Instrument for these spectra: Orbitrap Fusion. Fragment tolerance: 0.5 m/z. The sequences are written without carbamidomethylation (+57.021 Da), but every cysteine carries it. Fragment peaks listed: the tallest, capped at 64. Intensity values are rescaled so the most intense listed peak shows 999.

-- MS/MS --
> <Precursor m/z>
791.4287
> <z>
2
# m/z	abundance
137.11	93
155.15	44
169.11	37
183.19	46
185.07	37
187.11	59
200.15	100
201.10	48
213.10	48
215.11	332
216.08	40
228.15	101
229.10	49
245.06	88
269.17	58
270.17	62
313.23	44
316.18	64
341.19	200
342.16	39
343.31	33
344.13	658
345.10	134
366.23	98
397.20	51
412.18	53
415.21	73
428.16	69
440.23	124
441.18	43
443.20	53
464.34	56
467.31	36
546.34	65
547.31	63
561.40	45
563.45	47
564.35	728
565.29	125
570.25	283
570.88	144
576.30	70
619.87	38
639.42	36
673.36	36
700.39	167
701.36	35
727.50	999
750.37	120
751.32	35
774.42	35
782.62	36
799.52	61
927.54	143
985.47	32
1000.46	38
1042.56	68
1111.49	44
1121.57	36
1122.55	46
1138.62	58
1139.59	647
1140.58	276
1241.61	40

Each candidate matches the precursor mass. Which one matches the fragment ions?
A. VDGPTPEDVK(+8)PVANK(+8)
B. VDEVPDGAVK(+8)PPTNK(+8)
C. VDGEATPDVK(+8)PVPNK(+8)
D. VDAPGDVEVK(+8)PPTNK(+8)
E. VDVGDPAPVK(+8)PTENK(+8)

Candidate B, VDEVPDGAVK(+8)PPTNK(+8). The b and y ion matches total 3 for A, 15 for B, 4 for C, 9 for D and 5 for E.

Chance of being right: 99%
Annotation: 137.11 (y1-H2O), 155.15 (y1), 187.11 (a2), 215.11 (b2), 269.17 (y2), 316.18 (a3), 344.13 (b3), 415.21 (a4), 443.20 (b4), 464.34 (y9++), 467.31 (y4), 546.34 (y5-H2O), 564.35 (y5), 565.29 (y5 M+1), 570.25 (y11++), 619.87 (y12++), 700.39 (y6), 701.36 (y6 M+1), 799.52 (y7), 927.54 (y9), 1000.46 (b10-H2O), 1042.56 (y10), 1121.57 (y11-H2O), 1122.55 (y11-NH3), 1139.59 (y11), 1140.58 (y11 M+1)